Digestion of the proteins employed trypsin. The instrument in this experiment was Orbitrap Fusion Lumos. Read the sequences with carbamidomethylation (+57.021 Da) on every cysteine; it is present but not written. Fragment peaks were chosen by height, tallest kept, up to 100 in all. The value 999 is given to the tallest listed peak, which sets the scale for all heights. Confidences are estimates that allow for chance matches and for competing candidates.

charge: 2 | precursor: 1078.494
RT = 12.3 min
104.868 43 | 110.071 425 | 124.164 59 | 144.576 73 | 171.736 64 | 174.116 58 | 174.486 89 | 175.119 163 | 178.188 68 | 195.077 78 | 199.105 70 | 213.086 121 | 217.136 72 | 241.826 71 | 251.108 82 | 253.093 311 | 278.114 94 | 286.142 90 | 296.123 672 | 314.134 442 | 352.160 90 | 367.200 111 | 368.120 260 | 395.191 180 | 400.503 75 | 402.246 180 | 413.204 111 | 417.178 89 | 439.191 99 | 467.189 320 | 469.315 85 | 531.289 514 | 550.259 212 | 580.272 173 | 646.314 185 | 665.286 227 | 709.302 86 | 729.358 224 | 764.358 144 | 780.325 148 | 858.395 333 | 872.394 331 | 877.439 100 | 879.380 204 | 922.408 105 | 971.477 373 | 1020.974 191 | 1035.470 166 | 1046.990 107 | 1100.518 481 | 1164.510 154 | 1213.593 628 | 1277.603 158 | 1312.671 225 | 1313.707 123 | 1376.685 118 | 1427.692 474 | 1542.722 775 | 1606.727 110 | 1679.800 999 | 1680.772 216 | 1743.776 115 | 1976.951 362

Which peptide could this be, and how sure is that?
DPTVHDDVLELEM(ox)DELNR
Confidence: 0.99
Alternative assignments: none

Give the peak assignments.
mz,ion
110.071,immonium H
175.119,y_1
195.077,b_2-H2O
213.086,b_2
286.142,a_3
296.123,b_3-H2O
314.134,b_3
352.160,internal VHD
368.120,internal HDD
395.191,b_4-H2O
402.246,y_3
413.204,b_4
467.189,internal VHDD
531.289,y_4
550.259,b_5
646.314,y_5
665.286,b_6
780.325,b_7
858.395,y_7-CH4SO
872.394,y_14++
879.380,b_8
971.477,y_8-CH4SO
1020.974,y_17++
1035.470,y_8
1100.518,y_9-CH4SO
1164.510,y_9
1277.603,y_10
1312.671,y_11-CH4SO
1376.685,y_11
1427.692,y_12-CH4SO
1542.722,y_13-CH4SO
1606.727,y_13
1743.776,y_14
1976.951,y_17-CH4SO

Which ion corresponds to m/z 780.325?
The ion observed at m/z 780.325 is b_7. It represents the first 7 residues (DPTVHDD), charge 1+.